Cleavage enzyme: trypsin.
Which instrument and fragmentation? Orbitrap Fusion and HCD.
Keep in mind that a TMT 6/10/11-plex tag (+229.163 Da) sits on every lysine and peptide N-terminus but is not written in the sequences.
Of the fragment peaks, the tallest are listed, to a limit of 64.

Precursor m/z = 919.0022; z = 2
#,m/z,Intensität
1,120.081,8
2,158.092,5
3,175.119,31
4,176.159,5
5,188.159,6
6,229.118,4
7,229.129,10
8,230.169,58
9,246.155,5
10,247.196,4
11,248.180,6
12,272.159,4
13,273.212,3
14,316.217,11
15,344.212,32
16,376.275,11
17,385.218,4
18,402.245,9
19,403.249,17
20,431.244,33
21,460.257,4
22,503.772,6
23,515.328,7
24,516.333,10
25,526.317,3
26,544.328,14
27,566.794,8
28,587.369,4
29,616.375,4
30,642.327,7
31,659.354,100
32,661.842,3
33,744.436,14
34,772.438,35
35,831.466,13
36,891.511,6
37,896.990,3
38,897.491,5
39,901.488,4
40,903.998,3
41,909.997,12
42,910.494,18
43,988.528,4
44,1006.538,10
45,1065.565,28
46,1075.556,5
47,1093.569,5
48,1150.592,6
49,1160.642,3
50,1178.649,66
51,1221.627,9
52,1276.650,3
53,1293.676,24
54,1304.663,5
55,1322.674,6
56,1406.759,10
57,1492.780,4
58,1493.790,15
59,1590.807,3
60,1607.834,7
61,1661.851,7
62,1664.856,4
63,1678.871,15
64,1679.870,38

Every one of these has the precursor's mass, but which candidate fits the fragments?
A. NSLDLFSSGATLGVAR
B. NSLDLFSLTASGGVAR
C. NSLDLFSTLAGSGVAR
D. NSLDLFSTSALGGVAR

Best fit: A
Matching the b and y ions to the spectrum gives 23 for A, 16 for B, 16 for C and 16 for D.

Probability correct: 0.99
Assignments: 175.12 is y1 +R | 246.16 is y2 +A | 402.25 is y4 +GV | 515.33 is y5 +L | 616.38 is y6 +T | 744.44 is y8 +GA | 831.47 is y9 +S | 1065.57 is y11 +FS | 1178.65 is y12 +L | 1293.68 is y13 +D | 1406.76 is y14 +L | 1493.79 is y15 +S | 344.21 is b1 +N | 431.24 is b2 +S | 544.33 is b3 +L | 659.35 is b4 +D | 772.44 is b5 +L | 1006.54 is b7 +FS | 1093.57 is b8 +S | 1150.59 is b9 +G | 1221.63 is b10 +A | 1322.67 is b11 +T | 1492.78 is b13 +LG | 158.09 is y1-NH3 | 229.13 is y2-NH3 | 385.22 is y4-NH3 | 1160.64 is y12-H2O | 1276.65 is y13-NH3 | 526.32 is b3-H2O | 642.33 is b4-NH3 | 901.49 is b6-H2O | 988.53 is b7-H2O | 1075.56 is b8-H2O | 1304.66 is b11-H2O | 316.22 is a1 | 403.25 is a2 | 516.33 is a3 | 910.00 is precursor-H2O++ | 910.49 is precursor-NH3++ | 229.12 is internal LD | 272.16 is internal TLG | 120.08 is immonium F | 230.17 is tag ion